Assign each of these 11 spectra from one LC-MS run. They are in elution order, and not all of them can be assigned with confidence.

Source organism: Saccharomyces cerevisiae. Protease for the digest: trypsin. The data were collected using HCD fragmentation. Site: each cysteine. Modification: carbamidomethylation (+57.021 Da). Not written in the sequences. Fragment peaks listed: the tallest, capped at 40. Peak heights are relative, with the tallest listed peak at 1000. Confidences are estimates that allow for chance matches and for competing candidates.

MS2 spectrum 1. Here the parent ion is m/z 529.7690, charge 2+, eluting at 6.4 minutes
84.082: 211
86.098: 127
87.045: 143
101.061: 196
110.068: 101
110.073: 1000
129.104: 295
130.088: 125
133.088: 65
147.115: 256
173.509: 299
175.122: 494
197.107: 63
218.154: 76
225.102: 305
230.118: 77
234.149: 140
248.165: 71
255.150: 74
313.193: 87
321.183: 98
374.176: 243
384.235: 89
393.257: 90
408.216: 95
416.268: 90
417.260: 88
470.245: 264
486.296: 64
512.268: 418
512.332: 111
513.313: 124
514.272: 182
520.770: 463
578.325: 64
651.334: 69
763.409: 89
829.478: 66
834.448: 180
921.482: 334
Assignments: 84.082 immonium K-NH3; 86.098 immonium L/I; 110.073 immonium H; 129.104 y1-H2O; 130.088 y1-NH3; 147.115 y1; 197.107 a2; 225.102 b2; 234.149 y2; 321.183 y3; 408.216 y4; 520.770 prec-H2O(2+); 578.325 y6; 651.334 b7; 763.409 y8; 834.448 y9; 921.482 y10
Best candidate: HSANAGLSSSK (prob. 99%)
Modified residues: none
Bond coverage: 8 of 10

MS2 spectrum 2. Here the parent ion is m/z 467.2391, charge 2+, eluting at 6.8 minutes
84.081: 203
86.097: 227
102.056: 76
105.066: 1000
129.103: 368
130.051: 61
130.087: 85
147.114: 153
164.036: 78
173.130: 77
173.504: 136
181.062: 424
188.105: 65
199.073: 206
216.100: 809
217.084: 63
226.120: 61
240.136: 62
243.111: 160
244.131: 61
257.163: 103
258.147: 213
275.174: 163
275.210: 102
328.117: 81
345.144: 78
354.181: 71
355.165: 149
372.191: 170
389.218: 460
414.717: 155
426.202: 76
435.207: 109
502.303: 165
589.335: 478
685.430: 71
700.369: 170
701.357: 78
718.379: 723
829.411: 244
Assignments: 84.081 immonium K-NH3; 86.097 immonium L/I; 102.056 immonium E; 129.103 y1-H2O; 130.087 y1-NH3; 147.114 y1; 188.105 a2; 199.073 b2-NH3; 216.100 b2; 217.084 internal-ES; 243.111 internal-NQ; 257.163 y2-H2O; 258.147 y2-NH3; 275.174 y2; 328.117 b3-NH3; 345.144 b3; 372.191 y3-NH3; 389.218 y3; 414.717 y7-H2O(2+); 502.303 y4; 589.335 y5; 700.369 y6-H2O; 701.357 y6-NH3; 718.379 y6; 829.411 y7-NH3
Best candidate: SQESINQK (prob. 99%)
Modified residues: none
Bond coverage: 6 of 7

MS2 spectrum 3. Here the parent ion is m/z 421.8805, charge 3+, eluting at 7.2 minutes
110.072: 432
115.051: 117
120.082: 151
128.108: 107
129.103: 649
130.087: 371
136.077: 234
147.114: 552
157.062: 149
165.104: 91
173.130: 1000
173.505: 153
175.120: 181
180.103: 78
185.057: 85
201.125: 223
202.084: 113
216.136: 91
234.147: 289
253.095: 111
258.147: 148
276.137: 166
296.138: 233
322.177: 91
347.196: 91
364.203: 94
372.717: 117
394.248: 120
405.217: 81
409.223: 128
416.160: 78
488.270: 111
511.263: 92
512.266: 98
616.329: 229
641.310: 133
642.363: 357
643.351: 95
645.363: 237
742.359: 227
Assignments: 129.103 y1-H2O; 130.087 y1-NH3; 147.114 y1; 216.136 y2-H2O; 234.147 y2; 645.363 y6
Best candidate: TTNTNSPNSISK (prob. 90%)
Modified residues: none
Bond coverage: 3 of 11

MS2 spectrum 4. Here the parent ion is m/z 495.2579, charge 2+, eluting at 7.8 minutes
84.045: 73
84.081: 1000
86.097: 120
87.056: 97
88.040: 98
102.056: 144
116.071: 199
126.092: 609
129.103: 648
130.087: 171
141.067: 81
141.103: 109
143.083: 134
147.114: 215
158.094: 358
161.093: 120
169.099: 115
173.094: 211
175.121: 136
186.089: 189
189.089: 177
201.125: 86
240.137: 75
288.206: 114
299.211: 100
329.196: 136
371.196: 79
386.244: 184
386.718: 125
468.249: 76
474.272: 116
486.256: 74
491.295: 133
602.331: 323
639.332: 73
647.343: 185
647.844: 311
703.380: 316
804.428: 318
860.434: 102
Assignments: 84.045 immonium E-H2O; 86.097 immonium L/I; 87.056 a1; 102.056 immonium E; 158.094 a2; 175.121 y1; 186.089 b2; 288.206 y2; 371.196 internal-AGEL; 474.272 y4; 486.256 prec-H2O(2+); 602.331 y6; 703.380 y7; 804.428 y8
Best candidate: NATTGAGELR (prob. 99%)
Modified residues: none
Bond coverage: 6 of 9

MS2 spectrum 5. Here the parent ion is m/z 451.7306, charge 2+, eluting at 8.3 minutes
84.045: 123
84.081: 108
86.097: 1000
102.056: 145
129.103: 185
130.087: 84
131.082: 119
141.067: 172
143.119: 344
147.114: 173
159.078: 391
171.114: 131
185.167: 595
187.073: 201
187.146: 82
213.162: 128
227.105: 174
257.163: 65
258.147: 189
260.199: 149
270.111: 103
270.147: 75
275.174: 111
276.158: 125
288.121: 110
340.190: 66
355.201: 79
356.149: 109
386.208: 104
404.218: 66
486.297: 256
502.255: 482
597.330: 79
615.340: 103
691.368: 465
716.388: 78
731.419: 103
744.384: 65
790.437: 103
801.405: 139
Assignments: 84.045 immonium E-H2O; 84.081 immonium K-NH3; 86.097 immonium L/I; 102.056 immonium E; 129.103 y1-H2O; 130.087 y1-NH3; 131.082 a2; 141.067 b2-H2O; 147.114 y1; 159.078 b2; 260.199 y2; 270.111 b3-H2O; 288.121 b3; 340.190 internal-PEL; 356.149 internal-EEP; 486.297 y4; 597.330 y5-H2O; 615.340 y5; 744.384 y6; 801.405 y7
Best candidate: TGEEPELK (prob. 99%)
Modified residues: none
Bond coverage: 6 of 7

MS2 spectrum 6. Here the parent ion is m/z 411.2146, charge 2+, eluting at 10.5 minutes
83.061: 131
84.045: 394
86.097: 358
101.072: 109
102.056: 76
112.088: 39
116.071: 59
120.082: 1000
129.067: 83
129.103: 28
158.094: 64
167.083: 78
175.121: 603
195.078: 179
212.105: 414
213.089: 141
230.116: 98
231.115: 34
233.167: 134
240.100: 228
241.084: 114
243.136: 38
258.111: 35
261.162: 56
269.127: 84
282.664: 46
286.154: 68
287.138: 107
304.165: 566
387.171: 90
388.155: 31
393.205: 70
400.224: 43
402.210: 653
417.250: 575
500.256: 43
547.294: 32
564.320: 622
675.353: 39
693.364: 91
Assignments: 86.097 immonium L/I; 112.088 immonium R-NH3; 158.094 y1-NH3; 175.121 y1; 195.078 b2-H2O; 213.089 b2; 402.210 prec-H2O(2+)
Best candidate: DPSALYR (prob. 40%) / something else (prob. 60%)

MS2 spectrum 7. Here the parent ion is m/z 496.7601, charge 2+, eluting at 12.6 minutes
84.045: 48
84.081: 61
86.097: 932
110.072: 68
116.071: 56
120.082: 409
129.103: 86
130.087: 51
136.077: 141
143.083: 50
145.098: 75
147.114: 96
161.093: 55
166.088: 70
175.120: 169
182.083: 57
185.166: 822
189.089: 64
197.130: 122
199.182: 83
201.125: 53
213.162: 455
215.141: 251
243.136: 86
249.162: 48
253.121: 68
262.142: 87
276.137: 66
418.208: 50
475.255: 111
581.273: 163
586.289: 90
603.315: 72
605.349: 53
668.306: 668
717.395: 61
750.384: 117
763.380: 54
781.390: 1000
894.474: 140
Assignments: 84.045 immonium E-H2O; 84.081 immonium K-NH3; 86.097 immonium L/I; 120.082 immonium F; 129.103 y1-H2O; 130.087 y1-NH3; 147.114 y1; 215.141 a2; 243.136 b2; 262.142 y2; 475.255 y4; 586.289 y5-NH3; 603.315 y5; 750.384 y6
Best candidate: ELFQNVDK (prob. 99%)
Modified residues: none
Bond coverage: 5 of 7

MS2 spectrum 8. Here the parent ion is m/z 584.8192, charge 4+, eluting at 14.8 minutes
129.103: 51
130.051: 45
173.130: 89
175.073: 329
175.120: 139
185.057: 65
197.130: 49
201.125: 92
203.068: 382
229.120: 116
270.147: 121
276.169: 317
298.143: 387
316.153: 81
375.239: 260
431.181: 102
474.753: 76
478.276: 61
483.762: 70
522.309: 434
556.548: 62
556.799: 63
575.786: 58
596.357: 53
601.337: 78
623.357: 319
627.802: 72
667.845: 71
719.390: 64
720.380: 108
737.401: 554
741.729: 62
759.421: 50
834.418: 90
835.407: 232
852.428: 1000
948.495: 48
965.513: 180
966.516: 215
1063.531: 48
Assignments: 175.120 y1; 601.337 y5; 667.845 y11(2+); 720.380 y6-H2O; 741.729 y19(3+)
Best candidate: IPAEHLNVKPLEEQHPLESR (prob. 60%) / something else (prob. 40%)

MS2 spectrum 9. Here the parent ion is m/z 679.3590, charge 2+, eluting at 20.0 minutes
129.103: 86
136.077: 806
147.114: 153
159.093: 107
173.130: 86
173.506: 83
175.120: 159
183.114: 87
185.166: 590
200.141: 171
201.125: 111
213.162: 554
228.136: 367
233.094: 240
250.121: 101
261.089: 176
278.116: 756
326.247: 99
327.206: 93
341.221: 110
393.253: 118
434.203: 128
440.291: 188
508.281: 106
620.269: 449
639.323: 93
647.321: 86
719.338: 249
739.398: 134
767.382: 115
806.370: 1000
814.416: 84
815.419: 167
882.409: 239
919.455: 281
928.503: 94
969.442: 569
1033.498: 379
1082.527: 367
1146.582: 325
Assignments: 136.077 immonium Y; 173.130 a2; 175.120 y1; 183.114 b2-H2O; 201.125 b2; 814.416 y6
Best candidate: LSETLYYEALR (prob. 90%)
Modified residues: none
Bond coverage: 3 of 10

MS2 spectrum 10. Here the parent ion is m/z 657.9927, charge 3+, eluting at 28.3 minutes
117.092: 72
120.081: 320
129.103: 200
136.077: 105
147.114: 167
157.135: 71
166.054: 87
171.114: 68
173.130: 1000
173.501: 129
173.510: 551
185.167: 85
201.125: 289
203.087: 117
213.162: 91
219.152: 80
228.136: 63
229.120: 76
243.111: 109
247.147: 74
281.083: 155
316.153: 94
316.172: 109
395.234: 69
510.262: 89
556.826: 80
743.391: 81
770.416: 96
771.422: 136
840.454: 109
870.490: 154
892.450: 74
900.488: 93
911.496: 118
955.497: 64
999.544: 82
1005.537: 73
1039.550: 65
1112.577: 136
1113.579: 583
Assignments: 120.081 immonium F; 129.103 y1-H2O; 136.077 immonium Y; 147.114 y1; 743.391 y13(2+); 840.454 y7; 911.496 y8; 1039.550 y9
Best candidate: (ac)-MNQAIDFAQASIDSYKK (prob. 90%)
Modified residues: acetylation on the N-terminus
Bond coverage: 5 of 16

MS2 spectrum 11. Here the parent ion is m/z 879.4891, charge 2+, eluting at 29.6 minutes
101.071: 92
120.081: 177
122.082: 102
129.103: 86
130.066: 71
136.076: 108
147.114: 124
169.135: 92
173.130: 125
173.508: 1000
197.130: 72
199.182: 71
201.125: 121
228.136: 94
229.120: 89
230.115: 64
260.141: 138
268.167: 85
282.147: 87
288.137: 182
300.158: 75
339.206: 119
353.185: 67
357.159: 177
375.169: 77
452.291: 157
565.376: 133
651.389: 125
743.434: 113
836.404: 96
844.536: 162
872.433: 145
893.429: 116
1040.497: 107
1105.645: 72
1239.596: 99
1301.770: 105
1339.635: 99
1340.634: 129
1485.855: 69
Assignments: 101.071 immonium Q; 120.081 immonium F; 129.103 y1-H2O; 147.114 y1; 651.389 y11(2+); 743.434 y13(2+); 844.536 y7; 1105.645 y9; 1301.770 y11; 1485.855 y13
Best candidate: SGQPSPVNFPFLLNLK (prob. 90%)
Modified residues: none
Bond coverage: 5 of 15